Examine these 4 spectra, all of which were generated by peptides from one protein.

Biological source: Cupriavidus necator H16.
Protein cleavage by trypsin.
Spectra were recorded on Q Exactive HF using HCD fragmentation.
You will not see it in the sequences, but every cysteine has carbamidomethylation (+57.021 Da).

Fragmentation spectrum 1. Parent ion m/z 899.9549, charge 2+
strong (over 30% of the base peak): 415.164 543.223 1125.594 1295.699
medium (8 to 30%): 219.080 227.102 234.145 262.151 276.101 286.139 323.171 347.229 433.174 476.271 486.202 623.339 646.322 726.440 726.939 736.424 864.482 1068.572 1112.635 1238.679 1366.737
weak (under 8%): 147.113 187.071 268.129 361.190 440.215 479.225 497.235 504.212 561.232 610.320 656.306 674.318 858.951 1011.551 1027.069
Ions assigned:
147.113 y1
234.145 y2
347.229 y3
476.271 y4
623.339 y5
736.424 y6
864.482 y8
1011.551 y9
1068.572 y10
1125.594 y11
1238.679 y12
1295.699 y13
1366.737 y14
187.071 b2
286.139 b3
433.174 b4
504.212 b5
561.232 b6
674.318 b7
268.129 b3-H2O
415.164 b4-H2O
440.215 b5-CH4SO
486.202 b5-H2O
497.235 b6-CH4SO
543.223 b6-H2O
610.320 b7-CH4SO
656.306 b7-H2O
646.322 a7
219.080 internal M[Oxidation]A
276.101 internal M[Oxidation]AG
Putative peptide: EGVM[Oxidation]AGIGGFGALFELSK
Estimated confidence: 99%

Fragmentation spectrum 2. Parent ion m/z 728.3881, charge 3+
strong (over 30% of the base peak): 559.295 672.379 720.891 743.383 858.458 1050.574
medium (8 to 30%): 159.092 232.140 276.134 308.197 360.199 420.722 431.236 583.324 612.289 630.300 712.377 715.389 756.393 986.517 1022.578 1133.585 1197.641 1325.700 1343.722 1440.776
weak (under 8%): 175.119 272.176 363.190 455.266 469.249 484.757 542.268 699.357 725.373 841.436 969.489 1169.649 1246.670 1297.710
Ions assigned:
175.119 y1
232.140 y2
360.199 y3
431.236 y4
559.295 y5
672.379 y6
858.458 y7
986.517 y8
1133.585 y9
1246.670 y10
1343.722 y11
1440.776 y12
720.891 y12(2+)
630.300 b5
743.383 b6
420.722 b7(2+)
469.249 b8(2+)
1050.574 b9
1197.641 b10
1325.700 b11
756.393 b12(2+)
542.268 y5-NH3
841.436 y7-NH3
969.489 y8-NH3
712.377 y12-NH3(2+)
612.289 b5-H2O
725.373 b6-H2O
363.190 b6-H2O(2+)
715.389 a6
1022.578 a9
1169.649 a10
1297.710 a11
276.134 internal FQ
308.197 internal LPP
455.266 internal PPLF
583.324 internal PPLFQ
159.092 imm W
Putative peptide: RDAWTLPPLFQWLQAQGR
Estimated confidence: 99%

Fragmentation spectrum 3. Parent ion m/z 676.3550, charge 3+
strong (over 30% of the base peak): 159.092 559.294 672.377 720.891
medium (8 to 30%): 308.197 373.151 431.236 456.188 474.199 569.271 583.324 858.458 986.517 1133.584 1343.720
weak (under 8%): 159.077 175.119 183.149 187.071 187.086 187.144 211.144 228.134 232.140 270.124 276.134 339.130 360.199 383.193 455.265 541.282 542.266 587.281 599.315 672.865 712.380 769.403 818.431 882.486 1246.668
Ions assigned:
175.119 y1
232.140 y2
360.199 y3
431.236 y4
559.294 y5
672.377 y6
858.458 y7
986.517 y8
1133.584 y9
1246.668 y10
1343.720 y11
720.891 y12(2+)
187.071 b2
373.151 b3
474.199 b4
587.281 b5
542.266 y5-NH3
712.380 y12-NH3(2+)
456.188 b4-H2O
569.271 b5-H2O
159.077 a2
183.149 internal LP-CO
211.144 internal LP
276.134 internal FQ
308.197 internal LPP
455.265 internal PPLF
583.324 internal PPLFQ
769.403 internal PPLFQW
159.092 imm W
Putative peptide: DAWTLPPLFQWLQAQGR
Estimated confidence: 99%

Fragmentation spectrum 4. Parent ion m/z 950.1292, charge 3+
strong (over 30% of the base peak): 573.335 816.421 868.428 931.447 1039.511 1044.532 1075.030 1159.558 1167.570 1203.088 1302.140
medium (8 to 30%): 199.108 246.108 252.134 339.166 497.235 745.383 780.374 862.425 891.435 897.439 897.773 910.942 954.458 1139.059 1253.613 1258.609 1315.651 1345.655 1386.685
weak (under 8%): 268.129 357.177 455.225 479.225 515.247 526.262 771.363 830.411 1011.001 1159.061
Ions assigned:
573.335 y5
745.383 y7
816.421 y8
931.447 y9
1044.532 y10
1159.558 y11
1315.651 y13
1386.685 y14
910.942 y17(2+)
954.458 y18(2+)
1011.001 y19(2+)
1039.511 y20(2+)
1075.030 y21(2+)
1139.059 y22(2+)
1167.570 y23(2+)
1203.088 y24(2+)
1253.613 y25(2+)
1302.140 y26(2+)
868.428 y26(3+)
1345.655 y27(2+)
897.439 y27(3+)
246.108 b3
515.247 b6
771.363 b9
1159.061 y23-NH3(2+)
497.235 b6-H2O
199.108 internal PT
357.177 internal ASPT
455.225 internal PTAGQ
526.262 internal PTAGQA
897.773 y27(3+) 13C
Putative peptide: SASPTAGQAGLSYRDAGVDIDAGDALVDR
Estimated confidence: 99%

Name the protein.
Phosphoribosylformylglycinamidine cyclo-ligase (purM, Q0K769).

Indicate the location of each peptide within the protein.
SASPTAGQAGLSYRDAGVDIDAGDALVDR (2-30), EGVMAGIGGFGALFELSK (41-58), RDAWTLPPLFQWLQAQGR (275-292), DAWTLPPLFQWLQAQGR (276-292).

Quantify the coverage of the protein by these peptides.
Of 350 residues, they cover 65 (19%).